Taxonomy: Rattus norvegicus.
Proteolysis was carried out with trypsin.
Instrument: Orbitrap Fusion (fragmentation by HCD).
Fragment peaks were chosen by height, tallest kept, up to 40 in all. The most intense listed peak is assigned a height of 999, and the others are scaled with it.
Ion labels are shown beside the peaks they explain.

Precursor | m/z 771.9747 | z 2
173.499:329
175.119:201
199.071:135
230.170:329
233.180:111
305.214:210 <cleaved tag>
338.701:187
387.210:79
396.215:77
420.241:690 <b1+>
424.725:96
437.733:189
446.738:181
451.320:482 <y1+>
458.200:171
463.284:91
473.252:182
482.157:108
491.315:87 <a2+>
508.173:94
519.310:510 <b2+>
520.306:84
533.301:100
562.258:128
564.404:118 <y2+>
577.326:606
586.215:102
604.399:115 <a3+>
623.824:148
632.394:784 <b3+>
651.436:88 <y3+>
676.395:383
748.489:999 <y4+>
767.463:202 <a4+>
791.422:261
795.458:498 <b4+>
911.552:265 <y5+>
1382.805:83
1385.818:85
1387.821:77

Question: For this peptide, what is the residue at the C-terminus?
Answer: K = lysine.

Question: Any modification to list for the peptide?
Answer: Yes (a TMTpro tag on the N-terminus and a TMTpro tag on K8).

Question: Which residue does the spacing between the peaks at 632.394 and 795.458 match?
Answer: The gap comes to 163.064. The residue that fits is tyrosine (Y), residue mass 163.063.

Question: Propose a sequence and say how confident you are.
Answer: [TMTpro]-DVLYPSLK[TMTpro] (0.99)